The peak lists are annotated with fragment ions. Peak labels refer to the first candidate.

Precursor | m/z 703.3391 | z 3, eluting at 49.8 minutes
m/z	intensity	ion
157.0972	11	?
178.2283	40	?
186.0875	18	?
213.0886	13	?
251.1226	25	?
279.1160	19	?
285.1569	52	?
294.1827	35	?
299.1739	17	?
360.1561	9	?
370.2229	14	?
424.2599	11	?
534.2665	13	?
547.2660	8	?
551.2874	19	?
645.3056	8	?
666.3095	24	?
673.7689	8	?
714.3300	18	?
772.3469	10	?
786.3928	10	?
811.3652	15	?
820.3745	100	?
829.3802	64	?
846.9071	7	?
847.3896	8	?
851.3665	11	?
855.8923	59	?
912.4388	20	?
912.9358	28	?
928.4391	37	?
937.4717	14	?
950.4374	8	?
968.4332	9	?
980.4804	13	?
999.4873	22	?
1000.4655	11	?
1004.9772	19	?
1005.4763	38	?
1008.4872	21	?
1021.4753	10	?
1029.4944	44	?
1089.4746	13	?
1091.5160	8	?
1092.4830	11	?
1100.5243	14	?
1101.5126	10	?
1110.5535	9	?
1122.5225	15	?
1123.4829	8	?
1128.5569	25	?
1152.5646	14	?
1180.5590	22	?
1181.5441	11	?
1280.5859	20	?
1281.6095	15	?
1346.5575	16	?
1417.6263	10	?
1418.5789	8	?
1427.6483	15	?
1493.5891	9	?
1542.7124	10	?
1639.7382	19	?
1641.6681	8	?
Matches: no confident match
Neutral mass: 2106.995 Da

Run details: The sample was prepared from Pyropia haitanensis. The proteins had been digested by trypsin. These are HCD spectra acquired on Orbitrap Fusion Lumos.